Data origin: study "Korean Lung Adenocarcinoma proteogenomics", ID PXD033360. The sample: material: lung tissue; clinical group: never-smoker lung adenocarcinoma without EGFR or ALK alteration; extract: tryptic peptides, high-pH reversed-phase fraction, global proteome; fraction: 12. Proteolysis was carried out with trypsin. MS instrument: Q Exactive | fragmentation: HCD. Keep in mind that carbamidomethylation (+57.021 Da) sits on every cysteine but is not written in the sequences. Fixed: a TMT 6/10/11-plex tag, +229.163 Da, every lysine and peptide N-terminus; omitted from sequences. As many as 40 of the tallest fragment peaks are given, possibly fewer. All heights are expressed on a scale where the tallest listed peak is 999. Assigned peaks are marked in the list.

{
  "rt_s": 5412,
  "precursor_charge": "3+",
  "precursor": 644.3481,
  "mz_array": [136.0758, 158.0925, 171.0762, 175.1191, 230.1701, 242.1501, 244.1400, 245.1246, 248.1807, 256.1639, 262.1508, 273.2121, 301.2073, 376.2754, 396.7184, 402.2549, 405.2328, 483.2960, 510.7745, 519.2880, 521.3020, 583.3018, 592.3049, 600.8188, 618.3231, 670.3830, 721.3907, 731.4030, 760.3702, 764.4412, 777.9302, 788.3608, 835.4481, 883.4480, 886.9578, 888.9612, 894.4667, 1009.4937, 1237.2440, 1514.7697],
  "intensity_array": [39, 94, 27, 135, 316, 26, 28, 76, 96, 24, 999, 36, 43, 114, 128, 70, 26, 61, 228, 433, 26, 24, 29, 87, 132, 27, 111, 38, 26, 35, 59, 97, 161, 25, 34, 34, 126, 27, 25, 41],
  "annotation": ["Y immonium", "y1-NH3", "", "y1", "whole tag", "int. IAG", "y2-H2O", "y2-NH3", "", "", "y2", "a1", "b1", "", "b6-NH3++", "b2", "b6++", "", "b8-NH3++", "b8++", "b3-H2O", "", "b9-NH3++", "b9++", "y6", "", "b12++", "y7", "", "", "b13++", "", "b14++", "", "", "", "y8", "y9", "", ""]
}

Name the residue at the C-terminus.
Arginine [R].

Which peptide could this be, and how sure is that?
ATHGGRIDYIAGLDSR [99%]